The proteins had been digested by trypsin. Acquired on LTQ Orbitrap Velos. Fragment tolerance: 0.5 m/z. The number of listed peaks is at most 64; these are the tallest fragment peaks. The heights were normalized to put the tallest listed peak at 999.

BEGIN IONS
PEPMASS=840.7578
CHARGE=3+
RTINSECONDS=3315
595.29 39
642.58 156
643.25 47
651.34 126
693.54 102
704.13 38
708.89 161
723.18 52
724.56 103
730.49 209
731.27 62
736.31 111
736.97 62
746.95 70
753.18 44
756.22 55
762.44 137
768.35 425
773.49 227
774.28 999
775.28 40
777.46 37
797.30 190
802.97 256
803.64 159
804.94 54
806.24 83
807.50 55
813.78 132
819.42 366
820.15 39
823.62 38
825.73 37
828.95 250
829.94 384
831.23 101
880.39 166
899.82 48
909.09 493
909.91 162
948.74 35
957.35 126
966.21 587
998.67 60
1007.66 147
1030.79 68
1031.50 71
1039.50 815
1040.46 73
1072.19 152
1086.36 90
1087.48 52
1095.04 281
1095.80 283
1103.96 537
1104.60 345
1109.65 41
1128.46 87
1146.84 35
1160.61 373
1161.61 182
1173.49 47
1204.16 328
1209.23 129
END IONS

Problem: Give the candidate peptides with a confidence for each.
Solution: ISIEM[+15.9949]NGTLEDQLSHLKQYER - 0.99

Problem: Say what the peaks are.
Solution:
ion	m/z
y4	595.29
y10^2	651.34
y11^2	708.89
y12^2	773.49
y13^2	829.94
y14^2	880.39
y15^2	909.09
y16^2	966.21
y17^2	1039.50
y17^3	693.54
y18^2	1103.96
y19^2	1160.61
y20^2	1204.16
b14^2 or y19^3	774.28

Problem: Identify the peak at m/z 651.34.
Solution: m/z 651.34 is due to y10^2, that is, the last 10 residues (QLSHLKQYER), charge 2+.

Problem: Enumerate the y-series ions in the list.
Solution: y4, y10, y11, y12, y13, y14, y15, y16, y17, y18, y19 and y20.